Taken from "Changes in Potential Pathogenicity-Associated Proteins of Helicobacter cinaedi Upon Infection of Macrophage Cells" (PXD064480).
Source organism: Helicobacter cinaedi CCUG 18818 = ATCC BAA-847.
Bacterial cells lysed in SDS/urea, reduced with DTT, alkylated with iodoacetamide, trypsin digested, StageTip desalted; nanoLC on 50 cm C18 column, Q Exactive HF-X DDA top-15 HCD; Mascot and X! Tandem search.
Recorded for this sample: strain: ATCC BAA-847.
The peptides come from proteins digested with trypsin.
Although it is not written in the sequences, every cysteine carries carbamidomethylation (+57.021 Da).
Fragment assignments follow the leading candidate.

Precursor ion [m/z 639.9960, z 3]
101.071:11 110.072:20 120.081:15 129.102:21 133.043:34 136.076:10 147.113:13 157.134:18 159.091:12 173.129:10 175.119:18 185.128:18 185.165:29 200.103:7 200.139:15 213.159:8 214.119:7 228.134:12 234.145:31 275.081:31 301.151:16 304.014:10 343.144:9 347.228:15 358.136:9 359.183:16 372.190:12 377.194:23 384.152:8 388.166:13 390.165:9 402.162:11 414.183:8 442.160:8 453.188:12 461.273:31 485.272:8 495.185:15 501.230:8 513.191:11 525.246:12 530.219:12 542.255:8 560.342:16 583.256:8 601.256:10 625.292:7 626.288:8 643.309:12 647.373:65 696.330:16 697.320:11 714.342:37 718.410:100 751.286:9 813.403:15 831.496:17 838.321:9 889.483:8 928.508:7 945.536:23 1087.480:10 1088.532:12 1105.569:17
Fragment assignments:
101.071	Imm-Q
129.102	y1-H2O
133.043	Imm-C(cam)
147.113	y1
157.134	a2
185.128	b2
200.103	internal-AQ
200.139	internal-NL-CO
214.119	internal-VN
228.134	internal-NL
234.145	y2
275.081	internal-CN
301.151	internal-SVN
347.228	y3
358.136	internal-QGGD
372.190	internal-ASVN
388.166	internal-CNL
461.273	y4
542.255	b6
560.342	y5
625.292	b7-H2O
643.309	b7
647.373	y6
696.330	b8-H2O
697.320	b8-NH3
714.342	b8
718.410	y7
813.403	b9
831.496	y8
928.508	y9-NH3
945.536	y9
1087.480	b11
1088.532	y10-NH3
1105.569	y10
Rank 1: IAQGGDTAVCNLASVNLSK
Assignment confidence: secure
Modifications: only the fixed ones; Chemical formula: C79H136N24O29S; Calculated mass: 1916.9626 Da; Error: +1.9 ppm; Bond coverage: 14 of 18; Precursor neutral mass: 1916.966 Da; Order taken from the database: I1-A2, Q3-D6